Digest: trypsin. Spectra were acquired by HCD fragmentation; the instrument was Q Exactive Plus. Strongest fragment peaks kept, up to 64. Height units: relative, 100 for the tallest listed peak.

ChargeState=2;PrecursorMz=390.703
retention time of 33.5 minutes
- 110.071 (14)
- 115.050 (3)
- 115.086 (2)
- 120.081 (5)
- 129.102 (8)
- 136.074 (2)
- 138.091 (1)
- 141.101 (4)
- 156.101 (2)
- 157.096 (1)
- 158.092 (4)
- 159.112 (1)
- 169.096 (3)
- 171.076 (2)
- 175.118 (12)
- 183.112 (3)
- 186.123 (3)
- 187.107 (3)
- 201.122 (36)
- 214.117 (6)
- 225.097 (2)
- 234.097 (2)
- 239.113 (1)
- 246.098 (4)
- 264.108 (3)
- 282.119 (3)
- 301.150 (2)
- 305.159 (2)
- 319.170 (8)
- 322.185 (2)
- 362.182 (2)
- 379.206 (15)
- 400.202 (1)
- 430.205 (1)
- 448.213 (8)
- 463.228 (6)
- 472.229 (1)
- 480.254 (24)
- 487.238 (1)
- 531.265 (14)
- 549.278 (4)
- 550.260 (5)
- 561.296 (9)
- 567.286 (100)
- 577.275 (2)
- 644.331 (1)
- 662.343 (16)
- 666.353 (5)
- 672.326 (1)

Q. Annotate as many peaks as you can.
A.
- y1 +R, 175.12
- y2 +F, 322.19
- y3 +G, 379.21
- y4 +T, 480.25
- y5 +S, 567.29
- y6 +V, 666.35
- b2 +GG, 115.05
- b3 +V, 214.12
- b4 +S, 301.15
- y1-17, 158.09
- y2-17, 305.16
- y3-17, 362.18
- y4-17, 463.23
- y5-18, 549.28
- y5-17, 550.26
- a3, 186.12
- int GV-28, 129.10
- int GV, 157.10
- int VS-28, 159.11
- int VS-18, 169.10
- int VS, 187.11
- F immonium, 120.08

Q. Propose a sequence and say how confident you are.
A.
  GGVSTGFR | 0.99

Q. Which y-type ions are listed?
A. y1, y2, y3, y4, y5 and y6.

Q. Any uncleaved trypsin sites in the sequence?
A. There are none.

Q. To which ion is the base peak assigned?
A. The signal at m/z 567.286 is annotated y5: the last 5 residues (STGFR), charge 1+.

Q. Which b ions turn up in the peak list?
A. b2, b3 and b4.